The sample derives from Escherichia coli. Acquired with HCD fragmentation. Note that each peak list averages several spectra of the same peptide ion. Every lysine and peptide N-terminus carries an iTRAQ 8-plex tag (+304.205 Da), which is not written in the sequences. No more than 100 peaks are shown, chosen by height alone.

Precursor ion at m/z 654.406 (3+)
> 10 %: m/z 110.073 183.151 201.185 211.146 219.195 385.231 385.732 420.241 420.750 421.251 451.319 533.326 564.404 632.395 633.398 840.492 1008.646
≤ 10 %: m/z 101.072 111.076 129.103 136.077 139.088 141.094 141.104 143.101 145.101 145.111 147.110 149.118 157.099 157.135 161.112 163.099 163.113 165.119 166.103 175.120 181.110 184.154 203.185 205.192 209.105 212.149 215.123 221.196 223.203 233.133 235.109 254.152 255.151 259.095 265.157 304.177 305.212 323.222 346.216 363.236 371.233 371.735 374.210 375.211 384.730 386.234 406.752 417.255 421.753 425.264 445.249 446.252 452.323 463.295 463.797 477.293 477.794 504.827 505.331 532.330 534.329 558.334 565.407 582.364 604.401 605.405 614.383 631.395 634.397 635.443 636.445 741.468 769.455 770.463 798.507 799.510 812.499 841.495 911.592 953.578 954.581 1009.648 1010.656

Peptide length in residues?
Its length is 12 residues.

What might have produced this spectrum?
DLVHAIPLYAIK
Certainty: confident, 99%

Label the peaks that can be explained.
110.07 is imm. H; 111.08 is imm. H isotope; 136.08 is imm. Y; 181.11 is internal HA-CO; 183.15 is internal IP-CO; 184.15 is internal IP-CO isotope; 209.11 is internal HA; 211.15 is internal IP; 212.15 is internal IP isotope; 235.11 is internal YA; 305.21 is tag ion; 374.21 is internal PLY; 375.21 is internal PLY isotope; 385.23 is b4++; 385.73 is b4++ isotope; 386.23 is b4++ 2nd isotope; 420.24 is b1+; 420.75 is b5++; 421.25 is b5++ isotope; 421.75 is b5++ 2nd isotope; 445.25 is internal PLYA; 446.25 is internal PLYA isotope; 451.32 is y1+; 452.32 is y1+ isotope; 477.29 is b6++; 477.79 is b6++ isotope; 504.83 is y6++; 505.33 is a2+; 533.33 is b2+; 534.33 is b2+ isotope; 558.33 is internal PLYAI; 564.40 is y2+; 565.41 is y2+ isotope; 582.36 is b8++; 604.40 is a3+; 605.41 is a3+ isotope; 614.38 is b3-H2O+; 632.40 is b3+; 633.40 is b3+ isotope; 634.40 is b3+ 2nd isotope; 635.44 is y3+; 636.45 is y3+ isotope; 741.47 is a4+; 769.46 is b4+; 770.46 is b4+ isotope; 798.51 is y4+; 799.51 is y4+ isotope; 812.50 is a5+; 840.49 is b5+; 841.50 is b5+ isotope; 911.59 is y5+; 953.58 is b6+; 954.58 is b6+ isotope; 1008.65 is y6+; 1009.65 is y6+ isotope; 1010.66 is y6+ 2nd isotope

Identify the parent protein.
Aconitate hydratase B (acnB, P36683), residues 548 to 559.

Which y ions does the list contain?
y1, y2, y3, y4, y5 and y6.